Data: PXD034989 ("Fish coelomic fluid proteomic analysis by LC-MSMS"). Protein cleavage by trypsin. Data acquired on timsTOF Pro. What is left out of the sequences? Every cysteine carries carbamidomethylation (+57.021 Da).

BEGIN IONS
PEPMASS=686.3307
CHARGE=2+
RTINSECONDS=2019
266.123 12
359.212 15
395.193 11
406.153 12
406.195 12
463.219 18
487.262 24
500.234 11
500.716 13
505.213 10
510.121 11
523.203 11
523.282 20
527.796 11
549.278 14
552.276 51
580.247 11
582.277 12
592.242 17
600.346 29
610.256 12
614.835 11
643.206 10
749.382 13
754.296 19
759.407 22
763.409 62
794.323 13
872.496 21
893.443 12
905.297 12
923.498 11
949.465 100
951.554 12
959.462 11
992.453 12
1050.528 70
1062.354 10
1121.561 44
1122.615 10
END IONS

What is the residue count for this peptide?
The peptide is 12 residues long.

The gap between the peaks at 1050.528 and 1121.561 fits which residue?
It works out to 71.033, which fits alanine (A) (residue mass 71.037).

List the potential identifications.
SYATGEYIQSPR [0.99]

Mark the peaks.
406.20 → internal-EYI
463.22 → internal-GEYI
487.26 → y(4)
552.28 → y(10)-H2O++
600.35 → y(5)
754.30 → b(7)-H2O
763.41 → y(6)
949.47 → y(8)
1050.53 → y(9)
1121.56 → y(10)

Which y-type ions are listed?
y4, y5, y6, y8, y9 and y10.

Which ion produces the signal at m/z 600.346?
m/z 600.346 is labelled y(5), which refers to the last 5 residues (IQSPR), charge 1+.